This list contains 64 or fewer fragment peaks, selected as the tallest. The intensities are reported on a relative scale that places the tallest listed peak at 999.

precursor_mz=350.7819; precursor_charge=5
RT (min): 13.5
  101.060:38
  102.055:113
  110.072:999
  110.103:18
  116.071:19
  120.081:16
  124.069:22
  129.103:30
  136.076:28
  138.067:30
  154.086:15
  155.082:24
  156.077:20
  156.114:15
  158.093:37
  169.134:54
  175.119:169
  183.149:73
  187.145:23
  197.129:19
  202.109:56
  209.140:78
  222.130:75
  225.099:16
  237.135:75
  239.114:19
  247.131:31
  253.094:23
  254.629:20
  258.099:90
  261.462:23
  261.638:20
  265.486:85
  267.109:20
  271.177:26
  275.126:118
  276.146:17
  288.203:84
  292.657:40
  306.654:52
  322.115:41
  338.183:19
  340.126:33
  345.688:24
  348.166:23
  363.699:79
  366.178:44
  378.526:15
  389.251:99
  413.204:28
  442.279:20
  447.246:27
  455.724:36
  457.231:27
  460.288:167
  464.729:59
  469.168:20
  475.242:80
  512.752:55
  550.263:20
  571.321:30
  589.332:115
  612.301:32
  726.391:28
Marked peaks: 102.055 imm. E, 110.072 imm. H, 158.093 y1-NH3, 175.119 y1, 209.140 a2, 225.099 int. DH-CO, 237.135 b2, 239.114 int. TH, 247.131 int. HH-CO, 253.094 int. DH, 267.109 int. HE, 271.177 y2-NH3, 275.126 int. HH, 288.203 y2, 306.654 b5^2+, 322.115 int. SDH-H2O, 338.183 b3, 340.126 int. SDH, 363.699 y6^2+, 389.251 y3, 413.204 int. PISD, 442.279 y4-H2O, 447.246 a4, 455.724 y8-H2O^2+, 457.231 b4-H2O, 460.288 y4, 464.729 y8^2+, 469.168 int. SDHE, 475.242 b4, 512.752 b9^2+, 550.263 int. PISDH, 571.321 y5-H2O, 589.332 y5, 612.301 b5, 726.391 y6
Candidate peptides:
#1 HVTHHPISDHEATLR - 0.50
#2 HVTHHPLSDHEATLR - 0.50
Neutral mass: 1748.873 Da

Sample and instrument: Sample from Homo sapiens. The sample: strain: EBV-transformed B-lymphoblastoid cell line; material: cells; medium: RPMI with 10% fetal calf serum; extract: HLA-DQ bound peptides, anti-DQ affinity purification and acid elution; method: nano-LC C18, Q Exactive data-dependent acquisition, positive mode. The fragments were produced by HCD.